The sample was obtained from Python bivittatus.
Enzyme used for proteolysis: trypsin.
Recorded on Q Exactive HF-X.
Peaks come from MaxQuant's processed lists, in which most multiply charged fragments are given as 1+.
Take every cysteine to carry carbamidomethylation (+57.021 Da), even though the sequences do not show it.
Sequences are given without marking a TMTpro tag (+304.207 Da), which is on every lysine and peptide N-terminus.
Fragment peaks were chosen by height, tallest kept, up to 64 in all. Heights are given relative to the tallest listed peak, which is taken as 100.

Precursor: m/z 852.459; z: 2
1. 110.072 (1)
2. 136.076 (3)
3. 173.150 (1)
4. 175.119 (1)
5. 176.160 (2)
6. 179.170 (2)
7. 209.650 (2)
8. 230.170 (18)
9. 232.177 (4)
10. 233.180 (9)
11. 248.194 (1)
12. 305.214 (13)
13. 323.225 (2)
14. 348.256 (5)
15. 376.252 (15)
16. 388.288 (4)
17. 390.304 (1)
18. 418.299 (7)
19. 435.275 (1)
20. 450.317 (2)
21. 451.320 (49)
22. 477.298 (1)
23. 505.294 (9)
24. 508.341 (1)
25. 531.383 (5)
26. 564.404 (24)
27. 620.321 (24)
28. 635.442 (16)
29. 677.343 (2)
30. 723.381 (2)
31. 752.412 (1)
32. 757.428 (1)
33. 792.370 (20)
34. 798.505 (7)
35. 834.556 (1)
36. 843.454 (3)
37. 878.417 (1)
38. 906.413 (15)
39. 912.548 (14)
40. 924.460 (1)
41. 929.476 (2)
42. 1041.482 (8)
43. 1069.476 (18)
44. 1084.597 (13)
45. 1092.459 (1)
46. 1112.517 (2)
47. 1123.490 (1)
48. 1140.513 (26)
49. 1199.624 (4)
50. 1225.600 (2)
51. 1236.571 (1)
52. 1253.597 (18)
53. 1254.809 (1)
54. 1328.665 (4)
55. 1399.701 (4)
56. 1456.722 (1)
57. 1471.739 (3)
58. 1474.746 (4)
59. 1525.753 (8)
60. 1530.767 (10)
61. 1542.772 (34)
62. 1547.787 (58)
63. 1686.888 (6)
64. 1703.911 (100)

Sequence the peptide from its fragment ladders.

Precursor: m/z 852.459; charge: 2+; neutral mass: 1702.903 Da.

y ladder, read from the C-terminal end, beginning with water plus a proton (19.018):
y1 451.320: +432.302 = K(+304.21)
y2 564.404: +113.084 = L/I
y3 635.442: +71.038 = A
y4 798.505: +163.063 = Y
y5 912.548: +114.043 = N
y7 1084.597: +172.049 = possibly D + G (order not shown)
y8 1199.624: +115.027 = D
y9 1328.665: +129.041 = E
Beyond the last y ion, up to the whole peptide (MH+): 375.25 = A with the terminal +304.21

The b series goes from the N-terminus, and its starting value is a proton (1.007):
b1 376.252: +375.245 = A with the terminal +304.21
b2 505.294: +129.042 = E
b3 620.321: +115.027 = D
b4 677.343: +57.022 = G
b5 792.370: +115.027 = D
b6 906.413: +114.043 = N
b7 1069.476: +163.063 = Y
b8 1140.513: +71.037 = A
b9 1253.597: +113.084 = L/I
From the last b ion up to MH+ less water: 432.30 = K(+304.21)

The peptide comes out as AEDGDNYAIK, calculated mass 1702.902 Da. Telling L from I takes more than these masses.

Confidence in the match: confident, 99%
What each peak is:
- y1+, 451.320
- y2+, 564.404
- y3+, 635.442
- y4+, 798.505
- y5+, 912.548
- y7+, 1084.597
- y8+, 1199.624
- y9+, 1328.665
- b1+, 376.252
- b2+, 505.294
- b3+, 620.321
- b4+, 677.343
- b5+, 792.370
- b6+, 906.413
- b7+, 1069.476
- b8+, 1140.513
- b9+, 1253.597
- b8-NH3+, 1123.490
- b9-NH3+, 1236.571
- a1+, 348.256
- a2+, 477.298
- a6+, 878.417
- a7+, 1041.482
- a8+, 1112.517
- a9+, 1225.600
- prec-H2O++, 843.454
- prec+, 1703.911
- immonium Y, 136.076
- cleaved tag, 305.214